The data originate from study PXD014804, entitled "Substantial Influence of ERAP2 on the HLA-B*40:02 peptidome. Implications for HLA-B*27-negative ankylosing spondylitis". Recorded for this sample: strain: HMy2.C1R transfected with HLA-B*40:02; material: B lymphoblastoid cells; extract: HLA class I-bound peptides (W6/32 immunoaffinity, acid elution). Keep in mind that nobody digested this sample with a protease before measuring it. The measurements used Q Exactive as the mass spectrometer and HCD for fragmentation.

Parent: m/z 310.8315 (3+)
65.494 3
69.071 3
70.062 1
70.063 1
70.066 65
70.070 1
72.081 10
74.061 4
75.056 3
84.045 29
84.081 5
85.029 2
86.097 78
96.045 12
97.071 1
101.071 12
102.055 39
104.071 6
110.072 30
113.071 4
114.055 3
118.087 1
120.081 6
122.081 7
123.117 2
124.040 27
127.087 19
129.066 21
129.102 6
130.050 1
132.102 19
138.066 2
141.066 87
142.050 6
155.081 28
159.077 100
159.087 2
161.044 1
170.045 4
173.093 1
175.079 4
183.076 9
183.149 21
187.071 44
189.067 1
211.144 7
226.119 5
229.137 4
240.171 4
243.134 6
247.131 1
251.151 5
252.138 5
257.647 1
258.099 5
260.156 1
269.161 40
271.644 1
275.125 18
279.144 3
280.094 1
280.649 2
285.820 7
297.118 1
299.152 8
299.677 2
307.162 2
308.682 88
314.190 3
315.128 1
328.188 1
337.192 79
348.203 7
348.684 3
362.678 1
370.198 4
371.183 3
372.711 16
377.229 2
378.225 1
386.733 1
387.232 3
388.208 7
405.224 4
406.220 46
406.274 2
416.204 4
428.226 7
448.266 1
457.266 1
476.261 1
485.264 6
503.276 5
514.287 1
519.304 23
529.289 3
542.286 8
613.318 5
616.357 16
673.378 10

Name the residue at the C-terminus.
L/I, leucine or isoleucine.

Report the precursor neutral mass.
(m/z − 1.00728) × 3 = 929.473 Da.

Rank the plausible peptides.
GEAGPIHHL (confidence 0.99)

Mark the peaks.
immonium P 70.066 | immonium E-H2O 84.045 | immonium L/I 86.097 | AG-CO internal 101.071 | immonium E 102.055 | immonium H 110.072 | GP-CO internal 127.087 | AG internal 129.066 | y1 132.102 | GP internal 155.081 | a2 159.077 | PI-CO internal 183.149 | b2 187.071 | PI internal 211.144 | AGP internal 226.119 | HH-CO internal 247.131 | y2-H2O 251.151 | y4(2+) 260.156 | y2 269.161 | HH internal 275.125 | b4-H2O 297.118 | y5(2+) 308.682 | b4 315.128 | y6(2+) 337.192 | PIH internal 348.203 | y7(2+) 372.711 | y3-H2O 388.208 | GPIH internal 405.224 | y3 406.220 | y8-H2O(2+) 428.226 | PIHH internal 485.264 | y4 519.304 | y5 616.357 | y6 673.378

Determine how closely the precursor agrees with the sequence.
A theoretical m/z of 310.8312 puts the error at +0.8 ppm.

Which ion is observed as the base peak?
At m/z 159.077 the ion is a2, which denotes the first 2 residues (GE), charge 1+, minus CO.

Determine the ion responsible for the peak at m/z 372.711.
m/z 372.711 represents y7(2+), namely the last 7 residues (AGPIHHL), charge 2+.